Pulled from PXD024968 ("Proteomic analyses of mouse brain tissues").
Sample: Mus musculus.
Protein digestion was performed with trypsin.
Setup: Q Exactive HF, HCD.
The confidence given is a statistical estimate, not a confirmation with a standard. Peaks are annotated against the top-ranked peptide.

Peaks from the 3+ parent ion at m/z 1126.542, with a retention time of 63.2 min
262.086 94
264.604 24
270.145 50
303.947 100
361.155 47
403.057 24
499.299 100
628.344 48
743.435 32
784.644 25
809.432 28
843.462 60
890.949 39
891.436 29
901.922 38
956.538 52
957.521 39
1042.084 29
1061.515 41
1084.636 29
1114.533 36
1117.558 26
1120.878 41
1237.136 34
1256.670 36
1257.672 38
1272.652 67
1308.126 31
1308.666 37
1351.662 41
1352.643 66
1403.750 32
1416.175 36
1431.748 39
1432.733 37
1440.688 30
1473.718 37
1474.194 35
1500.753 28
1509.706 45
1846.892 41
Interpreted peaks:
499.299,y4
843.462,y7 +C[+57.0215]AI
956.538,y8 +L
1084.636,y9 +K
1256.670,y11 +GD
1403.750,y12 +F
809.432,y14^2 +TL
1042.084,y18^2
1237.136,y21^2 +N[+0.9840]C[+57.0215]D
1272.652,y22^2 +A
1351.662,y24^2 +SA
1416.175,y25^2 +E
1473.718,y26^2 +D
262.086,b2 +TC[+57.0215]
361.155,b3 +V
1120.878,precursor-17^3
1257.672,y11 iso1
Candidate peptides:
#1 TC[+57.0215]VADESAAN[+0.9840]C[+57.0215]DKSLHTLFGDKLC[+57.0215]AIPNLR	95%
Modifications: carbamidomethylation on C2, deamidation on N10, carbamidomethylation on C11 and carbamidomethylation on C24
Monoisotopic mass: 3376.5850 Da
Matched intensity: 46%
Bond coverage: 15 of 29
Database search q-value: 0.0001
Protein: Albumin (Alb, P07724)
Residues: 76-105
Species: Mus musculus
Measured neutral mass: 3376.604 Da
Order not fixed by the main ion series: T1-C2, S7-A8, N10-D12, K13-H16, T17-L18, G20-D21, C24-I26, P27-R30